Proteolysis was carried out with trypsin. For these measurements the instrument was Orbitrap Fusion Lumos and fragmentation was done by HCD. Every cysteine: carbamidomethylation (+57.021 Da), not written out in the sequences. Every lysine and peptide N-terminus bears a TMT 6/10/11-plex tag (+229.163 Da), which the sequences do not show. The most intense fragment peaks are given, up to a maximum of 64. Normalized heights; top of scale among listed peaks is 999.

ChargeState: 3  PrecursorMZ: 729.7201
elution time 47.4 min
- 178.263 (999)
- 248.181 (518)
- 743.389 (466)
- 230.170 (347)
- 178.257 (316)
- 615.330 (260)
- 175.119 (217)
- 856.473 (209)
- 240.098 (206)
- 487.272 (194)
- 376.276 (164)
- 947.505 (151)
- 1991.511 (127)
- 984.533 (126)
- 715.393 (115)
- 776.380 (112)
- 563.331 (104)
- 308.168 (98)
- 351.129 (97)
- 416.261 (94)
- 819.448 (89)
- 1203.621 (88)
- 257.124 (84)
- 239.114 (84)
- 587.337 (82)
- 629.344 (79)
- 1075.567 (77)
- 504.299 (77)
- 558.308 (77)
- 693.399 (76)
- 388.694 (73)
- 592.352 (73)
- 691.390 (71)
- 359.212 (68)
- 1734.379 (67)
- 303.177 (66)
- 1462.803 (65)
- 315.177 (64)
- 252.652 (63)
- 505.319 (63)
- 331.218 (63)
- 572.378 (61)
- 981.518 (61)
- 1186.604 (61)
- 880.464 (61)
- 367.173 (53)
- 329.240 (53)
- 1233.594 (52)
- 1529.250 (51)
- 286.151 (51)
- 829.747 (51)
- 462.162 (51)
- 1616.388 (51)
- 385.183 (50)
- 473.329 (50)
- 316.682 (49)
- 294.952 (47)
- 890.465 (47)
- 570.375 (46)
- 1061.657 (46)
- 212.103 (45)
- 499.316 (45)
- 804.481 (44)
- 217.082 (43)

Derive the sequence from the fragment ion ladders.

With a charge of 3+, the precursor at m/z 729.7201 amounts to 2186.138 Da as a neutral molecule.

y ions: C-terminus first, starting mass water plus a proton (19.018):
y1 175.119: +156.101 = R
y2 303.177: +128.058 = Q
y3 416.261: +113.084 = L/I
y4 563.331: +147.070 = F
y5 691.390: +128.059 = Q
y6 819.448: +128.058 = Q
y7 947.505: +128.057 = Q
y8 1075.567: +128.062 = Q
y9 1203.621: +128.054 = Q
Remaining mass between the last y ion and MH+: 983.52 = residues not identified by this step

b ions, from the N-terminus, starting at a proton (1.007):
b1 359.212: +358.205 = E with the terminal +229.16
b2 487.272: +128.060 = Q
b3 615.330: +128.058 = Q
b4 743.389: +128.059 = Q
b5 856.473: +113.084 = L/I
b6 984.533: +128.060 = Q

The match is EQQQLQQQQQQFLQR (calculated mass 2186.140 Da). The masses do not tell L from I, so that choice is not read from the ladders.

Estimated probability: 0.99
Annotated peaks:
175.119  y1
230.170  cleaved tag
286.151  y2-NH3
303.177  y2
331.218  a1
359.212  b1
385.183  internal-QQQ
416.261  y3
487.272  b2
563.331  y4
587.337  a3
615.330  b3
691.390  y5
715.393  a4
743.389  b4
819.448  y6
856.473  b5
947.505  y7
984.533  b6
1075.567  y8
1186.604  y9-NH3
1203.621  y9